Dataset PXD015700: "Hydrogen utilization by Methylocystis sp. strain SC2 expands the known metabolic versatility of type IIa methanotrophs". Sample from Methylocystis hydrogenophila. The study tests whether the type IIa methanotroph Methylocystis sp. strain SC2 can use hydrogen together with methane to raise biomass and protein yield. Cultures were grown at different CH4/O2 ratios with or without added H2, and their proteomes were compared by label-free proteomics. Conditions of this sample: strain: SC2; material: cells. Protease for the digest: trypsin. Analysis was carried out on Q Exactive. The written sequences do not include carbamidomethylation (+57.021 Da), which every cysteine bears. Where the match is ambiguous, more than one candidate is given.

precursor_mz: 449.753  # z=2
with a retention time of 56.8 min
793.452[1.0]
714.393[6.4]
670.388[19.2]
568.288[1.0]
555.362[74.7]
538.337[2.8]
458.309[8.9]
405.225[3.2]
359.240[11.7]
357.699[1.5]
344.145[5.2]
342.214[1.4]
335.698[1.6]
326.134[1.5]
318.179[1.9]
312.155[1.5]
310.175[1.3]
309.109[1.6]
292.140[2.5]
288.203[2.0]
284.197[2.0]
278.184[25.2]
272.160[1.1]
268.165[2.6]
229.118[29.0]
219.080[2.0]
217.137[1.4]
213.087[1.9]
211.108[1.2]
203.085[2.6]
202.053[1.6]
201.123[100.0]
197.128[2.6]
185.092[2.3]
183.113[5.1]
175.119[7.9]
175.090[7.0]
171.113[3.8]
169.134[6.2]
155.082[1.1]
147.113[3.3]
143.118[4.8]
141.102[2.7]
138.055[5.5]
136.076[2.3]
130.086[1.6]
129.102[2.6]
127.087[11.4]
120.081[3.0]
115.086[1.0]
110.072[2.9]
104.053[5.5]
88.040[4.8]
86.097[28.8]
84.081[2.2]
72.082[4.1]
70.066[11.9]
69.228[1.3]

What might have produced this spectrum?
- DLDPVALR (prob. 99%)

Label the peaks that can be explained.
immonium P at 70.07, immonium V at 72.08, immonium L/I at 86.10, a1 at 88.04, internal VA-CO at 143.12, internal PV-CO at 169.13, internal VA at 171.11, y1 at 175.12, internal DP-CO at 185.09, internal PV at 197.13, a2 at 201.12, b2-H2O at 211.11, internal DP at 213.09, b2 at 229.12, internal PVA at 268.17, y5²⁺ at 278.18, internal VAL at 284.20, y2 at 288.20, internal DPV at 312.16, b3-H2O at 326.13, y6²⁺ at 335.70, y3-NH3 at 342.21, b3 at 344.15, y3 at 359.24, y4 at 458.31, y5-NH3 at 538.34, y5 at 555.36, y6 at 670.39

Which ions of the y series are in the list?
y1, y2, y3, y4, y5 and y6.